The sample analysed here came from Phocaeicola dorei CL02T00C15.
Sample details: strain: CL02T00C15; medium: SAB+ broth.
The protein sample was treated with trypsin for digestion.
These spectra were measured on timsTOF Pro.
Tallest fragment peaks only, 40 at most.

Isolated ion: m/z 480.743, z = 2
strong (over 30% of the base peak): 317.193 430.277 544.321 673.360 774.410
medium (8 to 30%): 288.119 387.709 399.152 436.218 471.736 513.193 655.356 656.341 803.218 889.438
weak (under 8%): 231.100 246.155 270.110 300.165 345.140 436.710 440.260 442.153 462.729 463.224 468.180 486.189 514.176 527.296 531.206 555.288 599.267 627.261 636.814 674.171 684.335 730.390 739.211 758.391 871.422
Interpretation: ADTENIAAR 99%
Modified residues: none | Molecular formula: C38H65N13O16 | Bond coverage: 7 of 8 | Measured neutral mass: 959.471 Da
Identified fragments:
231.100 → internal TE
246.155 → y2
270.110 → b3-H2O
288.119 → b3
300.165 → y3-NH3
317.193 → y3
345.140 → internal TEN
387.709 → y7++
399.152 → b4-H2O
430.277 → y4
436.218 → y8-H2O++
436.710 → y8-NH3++
471.736 → precursor-H2O++
513.193 → b5-H2O
514.176 → b5-NH3
527.296 → y5-NH3
531.206 → b5
544.321 → y5
627.261 → b6-NH3
655.356 → y6-H2O
656.341 → y6-NH3
673.360 → y6
774.410 → y7
871.422 → y8-H2O
889.438 → y8